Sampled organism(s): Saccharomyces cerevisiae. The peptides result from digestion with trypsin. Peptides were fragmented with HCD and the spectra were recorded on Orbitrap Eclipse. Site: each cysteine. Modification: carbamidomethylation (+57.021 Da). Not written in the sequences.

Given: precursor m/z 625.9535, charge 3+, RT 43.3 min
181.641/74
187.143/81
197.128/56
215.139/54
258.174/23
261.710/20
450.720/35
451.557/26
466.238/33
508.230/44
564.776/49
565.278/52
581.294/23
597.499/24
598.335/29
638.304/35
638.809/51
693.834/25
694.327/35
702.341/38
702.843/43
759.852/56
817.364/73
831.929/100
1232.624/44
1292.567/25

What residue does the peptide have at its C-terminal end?
Arginine, i.e. R.

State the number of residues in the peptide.
14 amino acid residues.

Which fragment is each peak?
[(215.139, "a(2)"), (450.720, "y(6)^2"), (466.238, "y(3)"), (508.230, "y(7)^2"), (564.776, "y(8)^2"), (565.278, "y(8)^2 M+1"), (638.304, "y(9)^2"), (638.809, "y(9)^2 M+1"), (693.834, "y(10)-NH3^2"), (702.341, "y(10)^2"), (702.843, "y(10)^2 M+1"), (759.852, "y(11)^2"), (817.364, "y(12)^2")]

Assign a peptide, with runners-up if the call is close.
ELDDQFIDRYDQYR
Confidence: 0.99

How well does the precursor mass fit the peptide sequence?
From the calculated m/z, 625.9551, an error of -2.6 ppm follows.

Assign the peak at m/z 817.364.
The peak at m/z 817.364 belongs to y(12)^2, i.e. the last 12 residues (DDQFIDRYDQYR), charge 2+.

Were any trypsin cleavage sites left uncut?
Missed after R9; count 1.

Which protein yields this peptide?
Sphingolipid long chain base-responsive protein PIL1 (PIL1, P53252), residues 113 to 126.